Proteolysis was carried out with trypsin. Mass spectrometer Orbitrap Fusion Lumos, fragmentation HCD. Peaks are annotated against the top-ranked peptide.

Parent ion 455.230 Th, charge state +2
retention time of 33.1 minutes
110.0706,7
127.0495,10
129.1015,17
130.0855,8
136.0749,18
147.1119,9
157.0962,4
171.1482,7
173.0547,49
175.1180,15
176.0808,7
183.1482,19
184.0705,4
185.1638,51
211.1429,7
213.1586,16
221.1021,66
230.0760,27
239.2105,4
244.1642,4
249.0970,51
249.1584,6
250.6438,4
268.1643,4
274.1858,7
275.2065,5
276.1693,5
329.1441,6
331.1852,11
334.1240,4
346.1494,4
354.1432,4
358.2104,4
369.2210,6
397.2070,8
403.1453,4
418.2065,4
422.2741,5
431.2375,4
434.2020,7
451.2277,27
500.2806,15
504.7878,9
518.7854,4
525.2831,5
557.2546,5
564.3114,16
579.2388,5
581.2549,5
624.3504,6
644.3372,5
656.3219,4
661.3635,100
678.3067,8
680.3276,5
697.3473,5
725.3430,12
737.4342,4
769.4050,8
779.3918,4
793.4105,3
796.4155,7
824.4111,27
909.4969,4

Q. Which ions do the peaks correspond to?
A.
175.1180  y1
451.2277  y3
564.3114  y4
661.3635  y5
331.1852  y5^2+
249.0970  b2
346.1494  b3
434.2020  y3-NH3
644.3372  y5-NH3
221.1021  a2
358.2104  int PIF
110.0706  Imm-H

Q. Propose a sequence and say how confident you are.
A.
  [Gln->pyro-Glu]-QHPIFER, probability 0.95

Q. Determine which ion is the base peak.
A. The peak at m/z 661.3635 is the ion y5, which here means the last 5 residues (PIFER), charge 1+.

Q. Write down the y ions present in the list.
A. y1, y3, y4 and y5.